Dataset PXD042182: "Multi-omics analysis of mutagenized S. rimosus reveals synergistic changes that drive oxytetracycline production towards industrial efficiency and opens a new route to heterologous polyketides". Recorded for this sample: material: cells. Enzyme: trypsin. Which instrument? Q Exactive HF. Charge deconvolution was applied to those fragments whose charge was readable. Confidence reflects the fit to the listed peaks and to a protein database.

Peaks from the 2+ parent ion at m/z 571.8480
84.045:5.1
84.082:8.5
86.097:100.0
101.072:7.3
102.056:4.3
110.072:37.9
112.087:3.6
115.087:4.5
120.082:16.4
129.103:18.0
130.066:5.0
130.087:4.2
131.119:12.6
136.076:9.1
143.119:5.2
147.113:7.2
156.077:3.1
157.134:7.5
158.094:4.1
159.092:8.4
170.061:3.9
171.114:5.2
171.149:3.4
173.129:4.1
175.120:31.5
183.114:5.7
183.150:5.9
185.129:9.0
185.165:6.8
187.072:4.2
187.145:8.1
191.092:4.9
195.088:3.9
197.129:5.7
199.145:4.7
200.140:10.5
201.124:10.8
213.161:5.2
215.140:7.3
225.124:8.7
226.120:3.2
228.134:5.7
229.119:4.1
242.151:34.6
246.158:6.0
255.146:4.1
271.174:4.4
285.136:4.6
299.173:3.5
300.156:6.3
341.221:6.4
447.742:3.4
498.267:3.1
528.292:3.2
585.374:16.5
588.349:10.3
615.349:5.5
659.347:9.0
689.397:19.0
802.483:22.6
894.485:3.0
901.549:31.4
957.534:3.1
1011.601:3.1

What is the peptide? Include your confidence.
LQVLTGVLGSR (0.99)

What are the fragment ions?
| m/z | ion |
|---|---|
| 86.10 | imm(L/I) |
| 242.15 | b2+ |
| 175.12 | y1+ |
| 901.55 | y9+ |
| 802.48 | y8+ |
| 689.40 | y7+ |
| 200.14 | int(QV-CO) |
| 588.35 | y6+ |
| 225.12 | b2-NH3+ |
| 187.15 | int(LT-CO) |
| 215.14 | int(LT) |
| 101.07 | imm(Q) |
| 185.17 | int(VL-CO) |
| 341.22 | b3+ |
| 197.13 | int(LT-H2O) |
| 228.13 | int(QV) |
| 171.11 | int(LG) |
| 143.12 | int(LG-CO) |
| 213.16 | int(VL) |
| 84.05 | imm(Q-NH3) |
| 158.09 | y1-NH3+ |
| 112.09 | imm(R-NH3) |
| 1011.60 | y10-H2O+ |